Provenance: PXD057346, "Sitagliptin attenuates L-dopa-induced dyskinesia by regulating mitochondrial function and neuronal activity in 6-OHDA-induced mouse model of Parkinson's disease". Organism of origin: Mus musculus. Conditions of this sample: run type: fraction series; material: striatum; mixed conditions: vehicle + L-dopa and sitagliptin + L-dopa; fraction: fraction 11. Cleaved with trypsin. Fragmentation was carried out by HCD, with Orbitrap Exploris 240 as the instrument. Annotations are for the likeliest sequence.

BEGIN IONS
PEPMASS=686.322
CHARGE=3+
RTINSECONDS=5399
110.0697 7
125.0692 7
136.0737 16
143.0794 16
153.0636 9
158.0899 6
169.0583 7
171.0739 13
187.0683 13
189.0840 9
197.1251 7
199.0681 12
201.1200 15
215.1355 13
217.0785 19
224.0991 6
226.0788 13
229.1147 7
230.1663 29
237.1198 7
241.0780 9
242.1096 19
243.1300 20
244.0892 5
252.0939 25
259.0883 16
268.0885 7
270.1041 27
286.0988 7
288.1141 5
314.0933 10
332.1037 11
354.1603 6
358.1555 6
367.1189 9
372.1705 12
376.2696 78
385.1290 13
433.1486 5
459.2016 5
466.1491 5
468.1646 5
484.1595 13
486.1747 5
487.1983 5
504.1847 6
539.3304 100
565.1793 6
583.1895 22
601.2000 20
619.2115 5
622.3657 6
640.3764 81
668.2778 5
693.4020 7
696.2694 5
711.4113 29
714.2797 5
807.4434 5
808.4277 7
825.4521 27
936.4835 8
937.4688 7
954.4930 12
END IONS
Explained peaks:
  376.2696 y1 +K(+229.16)
  539.3304 y2 +Y
  640.3764 y3 +T
  711.4113 y4 +A
  825.4521 y5 +N
  954.4930 y6 +E
  187.0683 b2 +(+42.01)-GS
  288.1141 b3 +T
  504.1847 b5 +DT
  619.2115 b6 +D
  622.3657 y3-H2O
  693.4020 y4-H2O
  807.4434 y5-H2O
  808.4277 y5-NH3
  936.4835 y6-H2O
  937.4688 y6-NH3
  169.0583 b2-H2O
  270.1041 b3-H2O
  385.1290 b4-H2O
  486.1747 b5-H2O
  601.2000 b6-H2O
  714.2797 b7-H2O
  171.0739 int ST-H2O
  189.0840 int ST
  199.0681 int TD-H2O
  201.1200 int DI-CO
  215.1355 int IE-CO
  217.0785 int TD
  226.0788 int EN-H2O
  229.1147 int DI
  241.0780 int EE-H2O
  243.1300 int IE
  244.0892 int EN
  259.0883 int EE
  314.0933 int DTD-H2O
  332.1037 int DTD
  354.1603 int IEE-H2O
  358.1555 int DIE
  372.1705 int IEE
  433.1486 int TDTD
  459.2016 int TDIE
  487.1983 int DIEE
  136.0737 Imm-Y
  230.1663 cleaved tag
Top candidate: (+42.01)-GSTDTDIEELENATYK(+229.16)
Confidence in the match: 0.99
PTMs: acetylation on the N-terminus and a TMT 6/10/11-plex tag on K16; Elemental formula: C84[13C]4H138N19[15N]O36; Monoisotopic mass: 2055.9687 Da; Intensity explained: 79%; Bonds covered: 10 of 15; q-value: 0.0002; Protein: Dual specificity calcium/calmodulin-dependent 3',5'-cyclic nucleotide phosphodiesterase 1A (Pde1a, Q61481); Species: Mus musculus; Order taken from the database: G1-S2, D4-T5, I7-L10